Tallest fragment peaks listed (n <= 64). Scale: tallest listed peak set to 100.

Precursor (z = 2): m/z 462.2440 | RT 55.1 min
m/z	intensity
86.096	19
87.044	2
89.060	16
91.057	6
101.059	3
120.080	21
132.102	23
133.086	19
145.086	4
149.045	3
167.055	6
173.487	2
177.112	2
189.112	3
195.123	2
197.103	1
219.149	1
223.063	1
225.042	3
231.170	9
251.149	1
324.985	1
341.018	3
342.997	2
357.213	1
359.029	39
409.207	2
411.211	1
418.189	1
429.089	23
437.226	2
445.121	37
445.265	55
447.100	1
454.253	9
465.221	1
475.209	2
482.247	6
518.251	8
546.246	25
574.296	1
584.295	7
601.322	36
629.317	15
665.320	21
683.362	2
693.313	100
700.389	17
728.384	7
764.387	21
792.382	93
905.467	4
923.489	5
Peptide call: RGM[Oxidation]GGAFVL - very high, 99%
Mods: oxidation on M3
Chemical formula: C40H66N12O11S
Monoisotopic mass: 922.4695 Da
Precursor error: +4.3 ppm
Intensity explained: 54%
Cleavages seen: 5 of 8
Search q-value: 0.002
Residues the ladder does not order: R1-G4
Annotated peaks: 693.313: b_7, 792.382: b_8, 546.246: b_6, 132.102: y_1, 120.080: imm F, 764.387: a_8, 665.320: a_7, 86.096: imm L/I, 629.317: b_7-CH4SO, 231.170: y_2, 518.251: a_6, 728.384: b_8-CH4SO, 482.247: b_6-CH4SO, 475.209: b_5, 411.211: b_5-CH4SO, 418.189: b_4, 197.103: b_2-NH3

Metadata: organism=Homo sapiens. Sample conditions: run type: fraction series; strain: SK-N-MC expressing HLA-A*02:01; material: cells; health: Ewing sarcoma; treatment: untreated; extract: HLA class I peptides (bb7.2 immunoprecipitation); fraction: 6. The experiment did not involve protease digestion of the sample. The instrument used was Orbitrap Fusion.